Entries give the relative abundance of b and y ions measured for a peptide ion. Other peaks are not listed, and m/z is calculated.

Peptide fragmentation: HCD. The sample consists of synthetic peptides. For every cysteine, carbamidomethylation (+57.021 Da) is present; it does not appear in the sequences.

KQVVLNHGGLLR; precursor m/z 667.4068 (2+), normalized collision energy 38
ion at 175.12, 57 (y(1)+)
ion at 257.16, 26 (b(2)+)
ion at 288.20, 8 (y(2)+)
ion at 326.70, 7 (y(6)++)
ion at 356.23, 30 (b(3)+)
ion at 383.72, 4 (y(7)++)
ion at 401.29, 4 (y(3)+)
ion at 440.26, 6 (y(8)++)
ion at 455.30, 10 (b(4)+)
ion at 458.31, 10 (y(4)+)
ion at 489.80, 5 (y(9)++)
ion at 515.33, 44 (y(5)+)
ion at 539.33, 4 (y(10)++)
ion at 652.39, 53 (y(6)+)
ion at 766.43, 68 (y(7)+)
ion at 879.52, 98 (y(8)+)
ion at 978.58, 93 (y(9)+)
ion at 1077.65, 100 (y(10)+)
ion at 1205.71, 27 (y(11)+)

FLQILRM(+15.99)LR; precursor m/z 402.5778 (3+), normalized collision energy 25
ion at 175.12, 2 (y(1)+)
ion at 261.16, 5 (b(2)+)
ion at 352.72, 2 (y(5)++)
ion at 409.26, 9 (y(6)++)
ion at 473.29, 100 (y(7)++)
ion at 529.83, 43 (y(8)++)

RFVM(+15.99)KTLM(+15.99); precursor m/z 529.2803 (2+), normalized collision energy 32
ion at 166.05, 100 (y(1)+)
ion at 279.14, 37 (y(2)+)
ion at 304.18, 4 (b(2)+)
ion at 380.18, 7 (y(3)+)
ion at 390.22, 25 (b(6)++)
ion at 403.25, 12 (b(3)+)
ion at 446.76, 18 (b(7)++)
ion at 508.28, 5 (y(4)+)
ion at 550.28, 19 (b(4)+)
ion at 678.38, 30 (b(5)+)
ion at 779.42, 19 (b(6)+)
ion at 892.51, 16 (b(7)+)

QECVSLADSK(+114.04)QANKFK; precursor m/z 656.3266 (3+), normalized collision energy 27
ion at 147.11, 6 (y(1)+)
ion at 258.11, 7 (b(2)+)
ion at 294.18, 6 (y(2)+)
ion at 418.14, 3 (b(3)+)
ion at 422.28, 2 (y(3)+)
ion at 489.28, 2 (y(7)++)
ion at 532.80, 11 (y(8)++)
ion at 536.32, 3 (y(4)+)
ion at 590.31, 9 (y(9)++)
ion at 607.36, 6 (y(5)+)
ion at 625.83, 24 (y(10)++)
ion at 682.37, 21 (y(11)++)
ion at 725.89, 100 (y(12)++)
ion at 735.41, 5 (y(6)+)
ion at 775.42, 32 (y(13)++)
ion at 855.44, 32 (y(14)++)
ion at 910.93, 3 (b(15)++)
ion at 919.96, 6 (y(15)++)
ion at 977.55, 1 (y(7)+)
ion at 1064.58, 4 (y(8)+)
ion at 1179.61, 3 (y(9)+)
ion at 1250.65, 3 (y(10)+)
ion at 1450.76, 1 (y(12)+)

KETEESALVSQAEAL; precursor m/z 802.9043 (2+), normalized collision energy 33
ion at 132.10, 37 (y(1)+)
ion at 203.14, 50 (y(2)+)
ion at 258.14, 7 (b(2)+)
ion at 332.18, 4 (y(3)+)
ion at 359.19, 6 (b(3)+)
ion at 388.18, 11 (b(7)++)
ion at 403.22, 6 (y(4)+)
ion at 444.72, 29 (b(8)++)
ion at 488.24, 9 (b(4)+)
ion at 494.25, 30 (b(9)++)
ion at 531.28, 2 (y(5)+)
ion at 537.77, 14 (b(10)++)
ion at 601.80, 6 (b(11)++)
ion at 617.28, 15 (b(5)+)
ion at 618.31, 6 (y(6)+)
ion at 637.32, 30 (b(12)++)
ion at 704.31, 10 (b(6)+)
ion at 775.35, 52 (b(7)+)
ion at 888.43, 100 (b(8)+)
ion at 987.50, 67 (b(9)+)
ion at 1074.53, 19 (b(10)+)
ion at 1202.59, 9 (b(11)+)
ion at 1273.63, 6 (b(12)+)
ion at 1402.67, 3 (b(13)+)

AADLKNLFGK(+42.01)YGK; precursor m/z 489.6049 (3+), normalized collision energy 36
ion at 143.08, 39 (b(2)+)
ion at 147.11, 14 (y(1)+)
ion at 204.13, 39 (y(2)+)
ion at 258.11, 25 (b(3)+)
ion at 367.20, 80 (y(3)+)
ion at 371.19, 12 (b(4)+)
ion at 499.29, 7 (b(5)+)
ion at 537.30, 15 (y(4)+)
ion at 548.81, 12 (y(9)++)
ion at 594.32, 100 (y(5)+)
ion at 605.35, 6 (y(10)++)
ion at 613.33, 29 (b(6)+)
ion at 662.87, 4 (y(11)++)
ion at 726.41, 20 (b(7)+)
ion at 741.39, 53 (y(6)+)
ion at 854.48, 25 (y(7)+)
ion at 968.52, 45 (y(8)+)
ion at 1096.61, 9 (y(9)+)

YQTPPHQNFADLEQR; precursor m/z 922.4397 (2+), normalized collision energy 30
ion at 175.12, 4 (y(1)+)
ion at 292.13, 12 (b(2)+)
ion at 303.18, 8 (y(2)+)
ion at 393.18, 4 (b(3)+)
ion at 432.22, 2 (y(3)+)
ion at 545.30, 14 (y(4)+)
ion at 629.30, 15 (y(10)++)
ion at 677.83, 12 (y(11)++)
ion at 726.35, 100 (y(12)++)
ion at 731.37, 3 (y(6)+)
ion at 776.88, 14 (y(13)++)
ion at 852.40, 2 (b(7)+)
ion at 878.44, 2 (y(7)+)
ion at 992.48, 13 (y(8)+)
ion at 1120.54, 10 (y(9)+)
ion at 1257.60, 8 (y(10)+)
ion at 1299.58, 1 (b(11)+)
ion at 1354.65, 14 (y(11)+)
ion at 1451.70, 11 (y(12)+)

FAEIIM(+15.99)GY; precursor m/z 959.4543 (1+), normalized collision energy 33
ion at 182.08, 2 (y(1)+)
ion at 219.11, 41 (b(2)+)
ion at 239.10, 2 (y(2)+)
ion at 348.16, 100 (b(3)+)
ion at 386.14, 41 (y(3)+)
ion at 461.24, 47 (b(4)+)
ion at 499.22, 18 (y(4)+)
ion at 574.32, 8 (b(5)+)
ion at 612.31, 2 (y(5)+)
ion at 721.36, 2 (b(6)+)

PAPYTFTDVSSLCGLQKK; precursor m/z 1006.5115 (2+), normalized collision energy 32
ion at 147.11, 10 (y(1)+)
ion at 169.10, 33 (b(2)+)
ion at 266.15, 10 (b(3)+)
ion at 275.21, 19 (y(2)+)
ion at 403.27, 10 (y(3)+)
ion at 429.21, 14 (b(4)+)
ion at 530.26, 10 (b(5)+)
ion at 573.37, 14 (y(5)+)
ion at 668.35, 10 (y(12)++)
ion at 733.40, 29 (y(6)+)
ion at 741.88, 5 (y(13)++)
ion at 778.38, 5 (b(7)+)
ion at 792.41, 19 (y(14)++)
ion at 846.49, 10 (y(7)+)
ion at 873.94, 10 (y(15)++)
ion at 893.40, 10 (b(8)+)
ion at 922.47, 100 (y(16)++)
ion at 933.52, 19 (y(8)+)
ion at 957.99, 14 (y(17)++)
ion at 992.47, 5 (b(9)+)
ion at 1020.55, 57 (y(9)+)
ion at 1119.62, 33 (y(10)+)
ion at 1234.65, 33 (y(11)+)
ion at 1335.69, 57 (y(12)+)
ion at 1482.76, 43 (y(13)+)
ion at 1583.81, 33 (y(14)+)
ion at 1843.93, 5 (y(16)+)

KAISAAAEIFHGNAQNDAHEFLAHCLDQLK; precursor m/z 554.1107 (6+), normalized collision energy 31
ion at 147.11, 31 (y(1)+)
ion at 200.14, 9 (b(2)+)
ion at 260.20, 12 (y(2)+)
ion at 271.67, 4 (b(6)++)
ion at 313.22, 12 (b(3)+)
ion at 388.26, 10 (y(3)+)
ion at 400.26, 13 (b(4)+)
ion at 457.23, 25 (y(7)++)
ion at 461.25, 3 (b(14)+++)
ion at 471.29, 100 (b(5)+)
ion at 492.75, 7 (y(8)++)
ion at 503.28, 10 (y(4)+)
ion at 504.25, 15 (y(12)+++)
ion at 527.93, 18 (y(13)+++)
ion at 542.33, 65 (b(6)+)
ion at 549.29, 6 (y(9)++)
ion at 566.28, 6 (y(14)+++)
ion at 604.29, 6 (y(15)+++)
ion at 613.37, 15 (b(7)+)
ion at 616.37, 21 (y(5)+)
ion at 622.83, 4 (y(10)++)
ion at 655.85, 4 (b(13)++)
ion at 670.65, 4 (y(17)+++)
ion at 687.35, 18 (y(11)++)
ion at 708.67, 6 (y(18)+++)
ion at 727.68, 9 (y(19)+++)
ion at 755.88, 22 (y(12)++)
ion at 773.36, 10 (y(20)+++)
ion at 776.40, 38 (y(6)+)
ion at 779.39, 4 (b(22)+++)
ion at 791.40, 12 (y(13)++)
ion at 822.39, 4 (y(21)+++)
ion at 848.91, 7 (y(14)++)
ion at 905.93, 22 (y(15)++)
ion at 913.46, 15 (y(7)+)
ion at 969.96, 3 (y(16)++)
ion at 984.49, 9 (y(8)+)
ion at 1005.48, 4 (y(17)++)
ion at 1091.01, 6 (y(19)++)
ion at 1244.65, 6 (y(10)+)

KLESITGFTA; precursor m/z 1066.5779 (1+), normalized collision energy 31
ion at 371.23, 38 (b(3)+)
ion at 458.26, 39 (b(4)+)
ion at 571.34, 100 (b(5)+)
ion at 672.39, 53 (b(6)+)
ion at 729.41, 29 (b(7)+)
ion at 876.48, 90 (b(8)+)
ion at 977.53, 51 (b(9)+)

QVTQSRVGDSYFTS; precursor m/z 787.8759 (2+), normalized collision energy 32
ion at 106.05, 10 (y(1)+)
ion at 207.10, 100 (y(2)+)
ion at 228.13, 48 (b(2)+)
ion at 329.18, 17 (b(3)+)
ion at 354.17, 13 (y(3)+)
ion at 529.76, 22 (b(10)++)
ion at 611.30, 4 (b(11)++)
ion at 700.37, 20 (b(6)+)
ion at 799.44, 9 (b(7)+)
ion at 856.46, 7 (b(8)+)
ion at 971.49, 39 (b(9)+)
ion at 1031.48, 8 (y(9)+)
ion at 1058.52, 39 (b(10)+)
ion at 1118.51, 23 (y(10)+)
ion at 1221.59, 67 (b(11)+)
ion at 1246.57, 19 (y(11)+)
ion at 1347.62, 90 (y(12)+)
ion at 1368.65, 32 (b(12)+)
ion at 1446.69, 3 (y(13)+)

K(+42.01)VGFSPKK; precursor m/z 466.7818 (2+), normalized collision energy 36
ion at 147.11, 27 (y(1)+)
ion at 270.18, 15 (b(2)+)
ion at 275.21, 14 (y(2)+)
ion at 327.20, 11 (b(3)+)
ion at 372.26, 80 (y(3)+)
ion at 459.29, 28 (y(4)+)
ion at 606.36, 5 (y(5)+)
ion at 663.38, 100 (y(6)+)
ion at 762.45, 31 (y(7)+)